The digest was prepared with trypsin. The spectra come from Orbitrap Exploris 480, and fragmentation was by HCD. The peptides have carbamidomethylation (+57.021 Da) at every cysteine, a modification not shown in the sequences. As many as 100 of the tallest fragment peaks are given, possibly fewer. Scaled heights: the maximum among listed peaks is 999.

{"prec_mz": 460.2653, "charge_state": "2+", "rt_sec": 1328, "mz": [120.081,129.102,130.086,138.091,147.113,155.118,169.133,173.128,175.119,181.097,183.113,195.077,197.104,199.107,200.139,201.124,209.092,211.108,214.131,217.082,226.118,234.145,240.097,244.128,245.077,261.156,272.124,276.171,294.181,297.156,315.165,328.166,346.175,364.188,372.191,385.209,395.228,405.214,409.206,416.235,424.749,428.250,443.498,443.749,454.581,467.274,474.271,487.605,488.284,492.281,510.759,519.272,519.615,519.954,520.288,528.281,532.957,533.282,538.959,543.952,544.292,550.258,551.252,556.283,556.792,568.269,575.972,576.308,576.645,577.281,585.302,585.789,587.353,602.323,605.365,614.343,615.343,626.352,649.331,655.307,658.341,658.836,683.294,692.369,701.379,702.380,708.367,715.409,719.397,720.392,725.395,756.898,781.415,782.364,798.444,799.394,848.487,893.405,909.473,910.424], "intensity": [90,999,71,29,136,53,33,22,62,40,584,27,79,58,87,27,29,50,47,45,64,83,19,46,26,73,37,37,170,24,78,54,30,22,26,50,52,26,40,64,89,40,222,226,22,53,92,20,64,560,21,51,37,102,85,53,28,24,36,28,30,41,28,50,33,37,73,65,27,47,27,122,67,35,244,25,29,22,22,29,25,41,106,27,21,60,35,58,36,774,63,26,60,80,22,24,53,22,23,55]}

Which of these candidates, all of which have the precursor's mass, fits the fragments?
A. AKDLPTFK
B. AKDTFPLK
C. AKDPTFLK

Option A, AKDLPTFK.

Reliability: confident, 99%
Peak labels:
120.081	F immonium
129.102	y_1-H2O
130.086	y_1-NH3
147.113	y_1
181.097	int PT-H2O
183.113	b_2-NH3
199.107	int PT
200.139	b_2
244.128	int KD
276.171	y_2-H2O
294.181	y_2
297.156	b_3-H2O
315.165	b_3
328.166	int PTF-H2O
346.175	int PTF
395.228	y_3
416.235	y_7-NH3 2+
424.749	y_7 2+
428.250	b_4
474.271	y_4-H2O
492.281	y_4
587.353	y_5-H2O
605.365	y_5
626.352	b_6
702.380	y_6-H2O
720.392	y_6
848.487	y_7